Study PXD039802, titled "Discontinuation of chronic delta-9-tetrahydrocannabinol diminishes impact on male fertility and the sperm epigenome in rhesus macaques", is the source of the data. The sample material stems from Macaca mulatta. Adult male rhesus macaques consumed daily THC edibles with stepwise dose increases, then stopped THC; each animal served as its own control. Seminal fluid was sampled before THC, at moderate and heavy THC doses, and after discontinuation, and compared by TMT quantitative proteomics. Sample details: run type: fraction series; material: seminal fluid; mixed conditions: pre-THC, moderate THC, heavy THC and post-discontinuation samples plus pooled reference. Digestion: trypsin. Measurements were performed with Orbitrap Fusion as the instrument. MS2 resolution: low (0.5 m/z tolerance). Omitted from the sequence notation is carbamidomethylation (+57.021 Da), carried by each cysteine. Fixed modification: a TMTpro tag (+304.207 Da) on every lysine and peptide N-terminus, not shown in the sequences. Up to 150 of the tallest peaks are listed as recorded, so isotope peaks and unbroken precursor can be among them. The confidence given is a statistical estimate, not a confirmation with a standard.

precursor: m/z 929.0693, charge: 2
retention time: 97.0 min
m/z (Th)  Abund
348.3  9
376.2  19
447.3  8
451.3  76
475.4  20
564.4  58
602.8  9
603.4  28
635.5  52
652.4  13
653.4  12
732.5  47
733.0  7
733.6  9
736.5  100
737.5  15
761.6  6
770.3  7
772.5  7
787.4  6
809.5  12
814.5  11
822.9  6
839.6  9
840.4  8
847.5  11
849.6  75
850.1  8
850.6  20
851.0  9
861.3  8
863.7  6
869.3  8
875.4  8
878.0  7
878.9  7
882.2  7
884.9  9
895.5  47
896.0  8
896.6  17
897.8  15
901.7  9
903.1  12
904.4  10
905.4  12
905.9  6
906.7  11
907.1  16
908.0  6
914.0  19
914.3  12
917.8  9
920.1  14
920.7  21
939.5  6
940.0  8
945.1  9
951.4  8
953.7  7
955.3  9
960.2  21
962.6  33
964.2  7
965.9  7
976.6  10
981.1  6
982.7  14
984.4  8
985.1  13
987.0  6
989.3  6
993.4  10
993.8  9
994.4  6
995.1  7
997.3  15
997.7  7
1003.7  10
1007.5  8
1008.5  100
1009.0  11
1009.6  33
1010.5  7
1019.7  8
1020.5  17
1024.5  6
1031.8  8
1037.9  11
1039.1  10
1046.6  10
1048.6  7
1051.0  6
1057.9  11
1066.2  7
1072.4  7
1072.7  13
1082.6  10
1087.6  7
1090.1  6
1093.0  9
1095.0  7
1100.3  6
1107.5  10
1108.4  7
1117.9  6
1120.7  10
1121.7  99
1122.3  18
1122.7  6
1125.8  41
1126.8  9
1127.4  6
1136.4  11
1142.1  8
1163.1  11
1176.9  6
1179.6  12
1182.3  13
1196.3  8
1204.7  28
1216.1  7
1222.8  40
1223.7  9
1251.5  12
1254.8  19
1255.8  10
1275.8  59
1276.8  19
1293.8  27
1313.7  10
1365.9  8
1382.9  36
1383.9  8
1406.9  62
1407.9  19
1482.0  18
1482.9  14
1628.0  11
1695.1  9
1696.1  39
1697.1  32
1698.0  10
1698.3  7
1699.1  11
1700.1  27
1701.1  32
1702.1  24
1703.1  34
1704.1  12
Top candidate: AVQEYIITAIK
Confidence: almost certain, 99%
Modifications: only the fixed ones
Formula: C74[13C]14H147N15[15N]4O23
Matched intensity: 48%
Bonds covered: 10 of 10
Observed mass: 1856.124 Da
Stretches of unproven order: none
Assigned peaks: 736.5 -> y4+, 1008.5 -> b6+, 1121.7 -> b7+, 451.3 -> y1+, 849.6 -> y5+, 1406.9 -> b10+, 1275.8 -> b9-H2O+, 564.4 -> y2+, 635.5 -> y3+, 732.5 -> b4+, 895.5 -> b5+, 1125.8 -> y7+, 1222.8 -> b8+, 1382.9 -> y9+, 962.6 -> y6+, 603.4 -> b3+, 1204.7 -> b8-H2O+, 1293.8 -> b9+, 475.4 -> b2+, 1407.9 -> b10+ M+1, 1254.8 -> y8+, 376.2 -> b1+, 1482.0 -> y10+, 737.5 -> y4+ M+1, 1482.9 -> y10+ M+1, 920.1 -> parent-H2O++, 1255.8 -> y8+ M+1, 348.3 -> a1+, 1126.8 -> y7+ M+1, 1223.7 -> b8+ M+1, 1383.9 -> y9+ M+1, 447.3 -> a2+